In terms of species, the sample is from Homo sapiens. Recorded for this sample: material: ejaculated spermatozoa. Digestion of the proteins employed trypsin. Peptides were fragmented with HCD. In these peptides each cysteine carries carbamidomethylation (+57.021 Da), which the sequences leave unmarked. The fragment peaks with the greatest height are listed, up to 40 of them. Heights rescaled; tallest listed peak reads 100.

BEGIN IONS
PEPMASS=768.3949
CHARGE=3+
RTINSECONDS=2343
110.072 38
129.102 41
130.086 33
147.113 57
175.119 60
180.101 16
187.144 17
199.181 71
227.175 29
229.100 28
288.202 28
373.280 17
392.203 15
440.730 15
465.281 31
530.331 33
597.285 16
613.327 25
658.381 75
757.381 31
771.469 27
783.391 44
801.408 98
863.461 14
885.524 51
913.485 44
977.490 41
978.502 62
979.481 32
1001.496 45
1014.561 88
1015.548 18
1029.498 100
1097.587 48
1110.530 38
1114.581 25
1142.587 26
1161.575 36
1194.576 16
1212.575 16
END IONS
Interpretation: VREVESTPMIM[+15.9949]ENIQELIR, probability 99%
Modifications: oxidation on M11 | Molecular formula: C97H167N27O33S2 | Theoretical neutral mass: 2302.1661 Da | Bond coverage: 11 of 18 | Protein match: Acrosin-binding protein (ACRBP, Q8NEB7) | Protein positions: 272-290 | Observed mass: 2302.163 Da | Order not fixed by the main ion series: V1-E5, S6-T7, P8-M9, E16-L17
Fragment ions:
| m/z | ion |
|---|---|
| 175.119 | y1 |
| 199.181 | int LI-CO |
| 227.175 | int LI |
| 229.100 | int PM |
| 288.202 | y2 |
| 392.203 | b7-H2O^2+ |
| 440.730 | b8-H2O^2+ |
| 530.331 | y4 |
| 613.327 | b5 |
| 658.381 | y5 |
| 771.469 | y6 |
| 783.391 | b7-H2O |
| 801.408 | b7 |
| 885.524 | y7 |
| 1014.561 | y8 |
| 1029.498 | b9 |
| 1097.587 | y9-CH4SO |
| 1142.587 | b10 |
| 1161.575 | y9 |